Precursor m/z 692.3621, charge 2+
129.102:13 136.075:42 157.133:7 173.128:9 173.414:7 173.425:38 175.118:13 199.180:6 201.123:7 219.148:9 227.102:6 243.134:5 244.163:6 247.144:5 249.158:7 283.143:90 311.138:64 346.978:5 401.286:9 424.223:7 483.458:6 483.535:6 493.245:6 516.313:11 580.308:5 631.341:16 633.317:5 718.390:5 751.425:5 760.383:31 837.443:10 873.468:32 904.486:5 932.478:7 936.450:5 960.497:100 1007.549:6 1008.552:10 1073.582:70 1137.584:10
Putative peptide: FYLSLEDDLLR - near certain
Elemental formula: C64H98N14O20
Theoretical neutral mass: 1382.7082 Da
Error: +1.1 ppm
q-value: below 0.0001
Observed mass: 1382.710 Da
Order taken from the database: F1-Y2
Ion assignments: 175.118 [y1 +R], 401.286 [y3 +LL], 516.313 [y4 +D], 631.341 [y5 +D], 760.383 [y6 +E], 873.468 [y7 +L], 960.497 [y8 +S], 1073.582 [y9 +L], 311.138 [b2 +FY], 424.223 [b3 +L], 493.245 [b4-H2O], 283.143 [a2], 173.128 [int. LS-CO], 201.123 [int. LS], 243.134 [int. LE], 136.075 [imm(Y)]

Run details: The sample: material: cell lysate; treatment: vehicle (DMSO); time: 4 h. Proteins were proteolysed with trypsin. Data were collected on Orbitrap Fusion.